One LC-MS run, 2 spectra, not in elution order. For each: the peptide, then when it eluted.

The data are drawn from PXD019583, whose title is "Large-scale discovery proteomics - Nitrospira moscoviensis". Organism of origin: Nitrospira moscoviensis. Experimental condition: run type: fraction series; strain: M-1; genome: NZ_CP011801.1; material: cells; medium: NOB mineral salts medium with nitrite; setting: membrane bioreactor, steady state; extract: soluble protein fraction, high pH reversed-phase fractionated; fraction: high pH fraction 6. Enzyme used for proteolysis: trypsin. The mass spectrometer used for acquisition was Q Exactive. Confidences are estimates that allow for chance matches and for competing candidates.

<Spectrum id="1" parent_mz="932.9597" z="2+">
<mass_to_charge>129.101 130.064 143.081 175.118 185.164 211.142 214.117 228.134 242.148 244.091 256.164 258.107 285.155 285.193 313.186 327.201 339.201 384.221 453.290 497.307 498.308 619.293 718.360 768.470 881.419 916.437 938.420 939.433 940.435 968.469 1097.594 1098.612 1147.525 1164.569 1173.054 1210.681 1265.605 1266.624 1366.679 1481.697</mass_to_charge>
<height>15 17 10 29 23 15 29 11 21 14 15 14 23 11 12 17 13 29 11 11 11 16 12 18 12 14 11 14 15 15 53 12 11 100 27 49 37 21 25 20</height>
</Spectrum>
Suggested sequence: AALQDTTPVSYVGSWNR, 99%
Explained peaks: b2 (143.081) | y1 (175.118) | b3 (256.164) | int. ALQ (313.186) | b4 (384.221) | y5 (619.293) | y6 (718.360) | y7 (881.419) | y8 (968.469) | y10 (1164.569) | y11 (1265.605) | y12 (1366.679) | y13 (1481.697)
Eluted at 71.9 min

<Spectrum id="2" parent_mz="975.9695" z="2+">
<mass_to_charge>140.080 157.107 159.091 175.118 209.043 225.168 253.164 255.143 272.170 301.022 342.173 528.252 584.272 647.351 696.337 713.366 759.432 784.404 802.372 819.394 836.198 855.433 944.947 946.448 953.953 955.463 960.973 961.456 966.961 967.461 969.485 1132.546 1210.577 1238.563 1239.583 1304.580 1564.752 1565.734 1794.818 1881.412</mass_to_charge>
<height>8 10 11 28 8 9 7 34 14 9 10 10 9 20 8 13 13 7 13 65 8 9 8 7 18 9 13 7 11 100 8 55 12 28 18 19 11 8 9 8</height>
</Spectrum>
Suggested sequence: RLTFEGDYNAAPAWSPR, 99%
Explained peaks: y1-H2O (157.107) | Imm-W (159.091) | y1 (175.118) | b2-NH3 (253.164) | y2-NH3 (255.143) | y2 (272.170) | y3-NH3 (342.173) | y4-NH3 (528.252) | b10^2 (584.272) | b5 (647.351) | y6-NH3 (696.337) | y6 (713.366) | y7 (784.404) | b7-NH3 (802.372) | b7 (819.394) | y8 (855.433) | precursor-H2O^2 (966.961) | precursor-NH3^2 (967.461) | y9 (969.485) | y10 (1132.546) | a11 (1210.577) | b11 (1238.563) | y12 (1304.580) | y16 (1794.818)
Eluted at 64.1 min